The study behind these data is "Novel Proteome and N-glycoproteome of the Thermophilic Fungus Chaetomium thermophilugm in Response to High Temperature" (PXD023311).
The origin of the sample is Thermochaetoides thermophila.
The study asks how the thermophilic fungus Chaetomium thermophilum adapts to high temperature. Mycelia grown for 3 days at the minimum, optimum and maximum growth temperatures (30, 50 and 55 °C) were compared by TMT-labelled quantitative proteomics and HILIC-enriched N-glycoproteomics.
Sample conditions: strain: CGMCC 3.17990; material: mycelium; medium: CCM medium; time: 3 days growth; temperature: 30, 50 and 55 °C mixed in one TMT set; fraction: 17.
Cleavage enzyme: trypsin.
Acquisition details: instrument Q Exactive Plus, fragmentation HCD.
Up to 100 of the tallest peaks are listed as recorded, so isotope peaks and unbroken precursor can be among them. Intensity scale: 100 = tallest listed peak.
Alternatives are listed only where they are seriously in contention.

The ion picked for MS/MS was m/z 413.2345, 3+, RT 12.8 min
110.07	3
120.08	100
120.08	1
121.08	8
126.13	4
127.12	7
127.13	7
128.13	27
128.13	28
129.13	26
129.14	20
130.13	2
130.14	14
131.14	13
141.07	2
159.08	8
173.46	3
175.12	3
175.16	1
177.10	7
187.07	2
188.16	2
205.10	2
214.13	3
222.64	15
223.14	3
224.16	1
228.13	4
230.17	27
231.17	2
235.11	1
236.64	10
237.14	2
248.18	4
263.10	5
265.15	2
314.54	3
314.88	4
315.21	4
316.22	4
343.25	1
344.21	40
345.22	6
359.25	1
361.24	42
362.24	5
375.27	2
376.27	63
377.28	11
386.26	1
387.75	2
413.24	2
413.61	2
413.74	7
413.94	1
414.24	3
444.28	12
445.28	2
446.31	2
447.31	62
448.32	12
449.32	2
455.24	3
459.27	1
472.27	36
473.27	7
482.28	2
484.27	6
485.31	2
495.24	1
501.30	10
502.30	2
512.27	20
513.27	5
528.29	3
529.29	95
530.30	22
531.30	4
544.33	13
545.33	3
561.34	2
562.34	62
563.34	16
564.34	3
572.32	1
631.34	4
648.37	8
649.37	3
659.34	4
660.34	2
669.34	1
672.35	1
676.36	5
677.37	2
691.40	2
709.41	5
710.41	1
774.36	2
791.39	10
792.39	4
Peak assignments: 120.08: immonium F | 121.08: immonium F+i | 126.13: reporter ion | 127.12: reporter ion | 127.13: reporter ion | 128.13: reporter ion | 128.13: reporter ion | 129.13: reporter ion | 129.14: reporter ion | 130.13: reporter ion | 130.14: reporter ion | 131.14: reporter ion | 159.08: int DA-28 | 177.10: int GF-28 | 187.07: int DA | 205.10: int GF | 224.16: y2(2+) | 230.17: tag ion | 231.17: tag ion+i | 235.11: int FD-28 | 237.14: y4(3+) | 263.10: int FD | 316.22: a1 | 344.21: b1 | 345.22: b1+i | 359.25: y1-17 | 376.27: y1 | 377.28: y1+i | 444.28: a2 | 445.28: a2+i | 447.31: y2 | 448.32: y2+i | 449.32: y2+2i | 455.24: b2-17 | 472.27: b2 | 473.27: b2+i | 501.30: a3 | 502.30: a3+i | 512.27: b3-17 | 513.27: b3-17+i | 529.29: b3 | 530.30: b3+i | 531.30: b3+2i | 544.33: y3-18 | 545.33: y3-18+i | 562.34: y3 | 563.34: y3+i | 564.34: y3+2i | 648.37: a4 | 649.37: a4+i | 659.34: b4-17 | 660.34: b4-17+i | 676.36: b4 | 677.37: b4+i | 691.40: y4-18 | 709.41: y4 | 710.41: y4+i | 774.36: b5-17 | 791.39: b5 | 792.39: b5+i
Sequences that fit:
- [TMT6plex]-NQGFDAK[TMT6plex] (prob. 0.99)
PTMs: a TMT 6/10/11-plex tag on the N-terminus and a TMT 6/10/11-plex tag on K7
Elemental formula: C49[13C]8H90N12[15N]2O16
Theoretical neutral mass: 1236.6868 Da
Precursor error: -4.2 ppm
Share of listed intensity explained: 84%
Taxon: Chaetomium thermophilum
Precursor neutral mass: 1236.682 Da